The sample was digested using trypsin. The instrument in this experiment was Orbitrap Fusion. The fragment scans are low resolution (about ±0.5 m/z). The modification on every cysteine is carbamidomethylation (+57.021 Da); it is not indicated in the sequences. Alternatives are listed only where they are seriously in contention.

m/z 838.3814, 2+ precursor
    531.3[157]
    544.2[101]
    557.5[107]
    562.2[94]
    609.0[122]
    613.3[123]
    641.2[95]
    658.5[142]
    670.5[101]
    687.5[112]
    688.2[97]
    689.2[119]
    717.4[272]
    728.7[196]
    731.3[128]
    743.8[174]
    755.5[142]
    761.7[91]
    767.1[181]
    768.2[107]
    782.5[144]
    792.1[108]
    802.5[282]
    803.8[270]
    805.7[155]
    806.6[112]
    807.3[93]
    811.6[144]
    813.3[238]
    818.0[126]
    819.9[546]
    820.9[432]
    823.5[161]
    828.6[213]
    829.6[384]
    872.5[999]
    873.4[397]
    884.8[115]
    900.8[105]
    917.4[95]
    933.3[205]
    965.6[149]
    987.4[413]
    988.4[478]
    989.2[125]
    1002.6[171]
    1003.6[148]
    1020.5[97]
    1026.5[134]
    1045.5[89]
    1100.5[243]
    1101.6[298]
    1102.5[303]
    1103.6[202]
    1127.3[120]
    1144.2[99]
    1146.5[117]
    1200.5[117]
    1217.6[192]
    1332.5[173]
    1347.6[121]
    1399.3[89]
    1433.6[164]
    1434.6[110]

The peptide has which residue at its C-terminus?
Residue: lysine (K).

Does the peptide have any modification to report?
No reportable modification.

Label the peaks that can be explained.
y5 (531.3); y8 +PED (872.5); y9 +D (987.4); y10 +D (1102.5); y11 +D (1217.6); y12 +D (1332.5); y13 +T (1433.6); y13^2 (717.4); b6 (689.2); y11-NH3 (1200.5); b10-H2O (1127.3); p-H2O^2 (829.6); y8+i (873.4); y10+i (1103.6); y13+i (1434.6)

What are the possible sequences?
ELTDDDDPEDGTLLK
Reliability: 99%

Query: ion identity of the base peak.
Ion: y8. m/z: 872.5. Corresponds to the last 8 residues (PEDGTLLK), charge 1+.

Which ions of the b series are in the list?
b6.

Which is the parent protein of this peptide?
Lipoxygenase (KP509_04G079300, A0A8T2UUN2), residues 345 to 359.